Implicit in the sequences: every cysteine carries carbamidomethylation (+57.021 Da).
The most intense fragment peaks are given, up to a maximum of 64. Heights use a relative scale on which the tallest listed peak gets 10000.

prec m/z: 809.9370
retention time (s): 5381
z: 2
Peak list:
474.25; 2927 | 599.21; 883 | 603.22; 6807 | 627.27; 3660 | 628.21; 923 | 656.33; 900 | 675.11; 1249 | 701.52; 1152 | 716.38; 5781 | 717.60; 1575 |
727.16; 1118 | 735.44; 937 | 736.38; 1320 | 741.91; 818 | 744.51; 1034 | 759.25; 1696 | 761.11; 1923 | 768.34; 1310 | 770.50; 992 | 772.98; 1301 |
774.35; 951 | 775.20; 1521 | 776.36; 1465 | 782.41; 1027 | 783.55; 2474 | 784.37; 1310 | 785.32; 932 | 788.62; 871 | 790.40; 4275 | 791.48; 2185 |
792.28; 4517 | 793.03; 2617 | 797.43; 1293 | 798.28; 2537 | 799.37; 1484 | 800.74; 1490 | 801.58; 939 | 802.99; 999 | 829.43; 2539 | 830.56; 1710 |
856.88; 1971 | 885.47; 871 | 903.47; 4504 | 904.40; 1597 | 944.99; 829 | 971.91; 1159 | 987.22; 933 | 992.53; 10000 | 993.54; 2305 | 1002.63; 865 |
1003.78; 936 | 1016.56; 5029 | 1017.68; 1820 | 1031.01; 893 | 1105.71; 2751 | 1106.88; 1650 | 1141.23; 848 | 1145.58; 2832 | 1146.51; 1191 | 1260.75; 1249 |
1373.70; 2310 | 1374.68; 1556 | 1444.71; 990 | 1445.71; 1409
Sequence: VVEDAIYLLEDLAR - very strong, 99%
Calculated mass: 1617.8614 Da
Precursor mass error: -1.2 ppm
Share of listed intensity explained: 57%
Cleavages seen: 9 of 13
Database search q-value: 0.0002
Interpreted peaks: y4 at 474.25 | y5 at 603.22 | b6 at 627.27 | b6 iso1 at 628.21 | y6 at 716.38 | b7 at 790.40 | b7 iso1 at 791.48 | y7 at 829.43 | y7 iso1 at 830.56 | b8-18 at 885.47 | b8 at 903.47 | b8 iso1 at 904.40 | y8 at 992.53 | y8 iso1 at 993.54 | b9 at 1016.56 | b9 iso1 at 1017.68 | y9 at 1105.71 | y9 iso1 at 1106.88 | b10 at 1145.58 | b10 iso1 at 1146.51 | b11 at 1260.75 | b12 at 1373.70 | b12 iso1 at 1374.68 | b13 at 1444.71

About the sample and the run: Only two runs are present: one labelled as a control and one labelled 'PDSSalt', probably a salt treatment or a different sample type. Digest: trypsin. Fragmentation technique: CID. Fragments were measured at unit resolution, so match them within 0.5 m/z.